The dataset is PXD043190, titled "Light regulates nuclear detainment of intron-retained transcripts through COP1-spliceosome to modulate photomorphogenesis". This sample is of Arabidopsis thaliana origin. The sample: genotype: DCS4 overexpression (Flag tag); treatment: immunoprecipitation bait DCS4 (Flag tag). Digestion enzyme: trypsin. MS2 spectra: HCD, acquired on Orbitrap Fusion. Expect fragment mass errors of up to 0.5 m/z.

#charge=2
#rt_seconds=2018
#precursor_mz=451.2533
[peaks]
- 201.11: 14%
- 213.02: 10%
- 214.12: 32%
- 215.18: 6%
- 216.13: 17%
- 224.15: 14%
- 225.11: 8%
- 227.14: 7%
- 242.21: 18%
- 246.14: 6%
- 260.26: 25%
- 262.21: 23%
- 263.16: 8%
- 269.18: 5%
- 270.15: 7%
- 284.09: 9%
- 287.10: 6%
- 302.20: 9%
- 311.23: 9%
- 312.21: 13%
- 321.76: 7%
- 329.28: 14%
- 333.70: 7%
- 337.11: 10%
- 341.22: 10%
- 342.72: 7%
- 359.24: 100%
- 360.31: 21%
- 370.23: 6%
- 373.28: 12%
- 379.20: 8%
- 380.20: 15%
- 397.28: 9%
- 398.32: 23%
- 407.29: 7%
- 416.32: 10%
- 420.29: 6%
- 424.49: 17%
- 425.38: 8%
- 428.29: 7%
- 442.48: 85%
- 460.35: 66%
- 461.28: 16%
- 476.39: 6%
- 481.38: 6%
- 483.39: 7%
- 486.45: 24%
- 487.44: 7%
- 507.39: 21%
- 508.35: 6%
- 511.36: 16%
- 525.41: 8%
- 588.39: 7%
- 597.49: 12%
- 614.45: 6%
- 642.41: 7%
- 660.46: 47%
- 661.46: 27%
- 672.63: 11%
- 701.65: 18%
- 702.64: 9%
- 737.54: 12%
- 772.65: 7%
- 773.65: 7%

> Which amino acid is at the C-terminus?
It is lysine (K).

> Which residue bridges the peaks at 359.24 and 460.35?
Spacing 101.11 -> threonine (T), residue mass 101.05.

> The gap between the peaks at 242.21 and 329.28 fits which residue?
The interval measures 87.07 and matches serine (S), residue mass 87.03.

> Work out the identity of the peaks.
262.21 y2; 359.24 y3; 460.35 y4; 660.46 y6; 242.21 b2; 329.28 b3; 341.22 y3-18; 642.41 y6-18; 224.15 b2-18; 311.23 b3-18; 312.21 b3-17; 525.41 b5-18; 737.54 b7-18; 214.12 a2; 442.48 parent-18(2+); 360.31 y3 iso1; 461.28 y4 iso1

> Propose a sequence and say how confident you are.
QLSLTPDK (0.99)

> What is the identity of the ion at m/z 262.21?
m/z 262.21 is identified as y2, representing the last 2 residues (DK), charge 1+.

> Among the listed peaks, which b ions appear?
b2 and b3.